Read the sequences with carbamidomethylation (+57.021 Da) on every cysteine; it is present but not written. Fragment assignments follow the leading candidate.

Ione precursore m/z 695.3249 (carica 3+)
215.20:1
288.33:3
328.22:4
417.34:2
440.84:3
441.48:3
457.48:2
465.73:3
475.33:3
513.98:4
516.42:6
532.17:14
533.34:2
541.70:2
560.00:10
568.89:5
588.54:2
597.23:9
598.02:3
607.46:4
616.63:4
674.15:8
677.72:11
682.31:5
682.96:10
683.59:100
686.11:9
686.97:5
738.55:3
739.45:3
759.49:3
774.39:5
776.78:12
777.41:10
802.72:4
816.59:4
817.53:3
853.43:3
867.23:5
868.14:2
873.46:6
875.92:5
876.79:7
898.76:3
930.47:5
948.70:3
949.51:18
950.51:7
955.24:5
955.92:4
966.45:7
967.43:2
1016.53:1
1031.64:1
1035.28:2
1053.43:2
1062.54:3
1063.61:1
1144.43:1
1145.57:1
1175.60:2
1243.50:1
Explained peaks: 288.33 y2 +IR; 417.34 y3 +E; 532.17 y4 +D; 759.49 y6 +NL; 816.59 y7 +G; 873.46 y8 +G; 930.47 y9 +G; 1031.64 y10 +T; 516.42 y10^2; 560.00 y11^2 +S; 739.45 y14^2 +MDL; 853.43 b8; 966.45 b9 +L; 1053.43 b10 +S; 776.78 b16^2; 597.23 b12-H2O^2; 533.34 y4 iso1; 817.53 y7 iso1; 967.43 b9 iso1
Candidates:
1) YGADTVMDLSTGGGNLDEIR, confident, 99%
PTMs: none
Molecular formula: C86H138N24O34S
Theoretical neutral mass: 2082.9528 Da
Mass error: +0.0 ppm
Share of listed intensity explained: 25%
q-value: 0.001
Neutral mass: 2082.953 Da

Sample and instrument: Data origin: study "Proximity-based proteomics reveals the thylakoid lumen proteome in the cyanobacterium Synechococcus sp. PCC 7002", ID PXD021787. The study's record names Synechococcus sp. and Picosynechococcus sp. PCC 7002. Recorded for this sample: strain: PCC 7002; material: cells; medium: A+ medium, 37 °C, continuous light; treatment: biotin-phenol 2.5 mM 30 min then H2O2 10 mM 1 min (APEX2 labelling); extract: streptavidin enrichment of biotinylated proteins, on-bead trypsin digest. Digestion protease: trypsin. Analysis was carried out on Q Exactive HF-X. Fragment masses are of low resolution, good to about 0.5 m/z.